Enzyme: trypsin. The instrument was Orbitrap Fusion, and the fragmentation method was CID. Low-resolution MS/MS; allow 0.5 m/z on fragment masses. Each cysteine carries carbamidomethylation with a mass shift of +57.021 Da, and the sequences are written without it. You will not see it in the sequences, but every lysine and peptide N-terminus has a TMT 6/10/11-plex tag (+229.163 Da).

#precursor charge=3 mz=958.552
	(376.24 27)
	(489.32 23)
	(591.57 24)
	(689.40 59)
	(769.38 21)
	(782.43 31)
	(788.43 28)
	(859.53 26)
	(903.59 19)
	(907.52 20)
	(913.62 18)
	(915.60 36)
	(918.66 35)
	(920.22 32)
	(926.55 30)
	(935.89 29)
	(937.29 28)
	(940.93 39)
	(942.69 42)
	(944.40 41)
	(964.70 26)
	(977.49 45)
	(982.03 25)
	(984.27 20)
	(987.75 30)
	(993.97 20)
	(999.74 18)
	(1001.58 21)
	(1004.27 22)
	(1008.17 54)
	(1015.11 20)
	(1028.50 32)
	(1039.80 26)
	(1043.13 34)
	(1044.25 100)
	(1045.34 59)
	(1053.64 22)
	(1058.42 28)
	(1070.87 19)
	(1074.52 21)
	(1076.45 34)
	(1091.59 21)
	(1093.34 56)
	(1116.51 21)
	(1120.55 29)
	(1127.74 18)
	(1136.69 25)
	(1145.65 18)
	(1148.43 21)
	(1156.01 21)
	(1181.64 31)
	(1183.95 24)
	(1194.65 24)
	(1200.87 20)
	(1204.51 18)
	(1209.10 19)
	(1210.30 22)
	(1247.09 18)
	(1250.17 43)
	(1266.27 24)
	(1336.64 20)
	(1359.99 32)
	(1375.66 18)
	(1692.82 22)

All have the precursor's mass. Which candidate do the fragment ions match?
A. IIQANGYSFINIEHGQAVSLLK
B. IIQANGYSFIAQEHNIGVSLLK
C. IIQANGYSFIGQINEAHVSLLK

Best fit: A

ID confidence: high, 99%
Peak assignments: 376.24 = y1; 489.32 = y2; 591.57 = y9++; 689.40 = y4; 769.38 = b5 or y12++; 782.43 = b12++; 788.43 = y5; 859.53 = y6; 915.60 = b14++; 942.69 = y15++; 944.40 = b15++; 987.75 = y7; 1008.17 = b16++; 1058.42 = b8-H2O; 1076.45 = b8; 1093.34 = b18++; 1127.74 = b19-H2O++; 1136.69 = b19++ or y19-H2O++; 1145.65 = y19++; 1181.64 = y9; 1250.17 = b21++; 1266.27 = y21++; 1336.64 = b10; 1692.82 = b13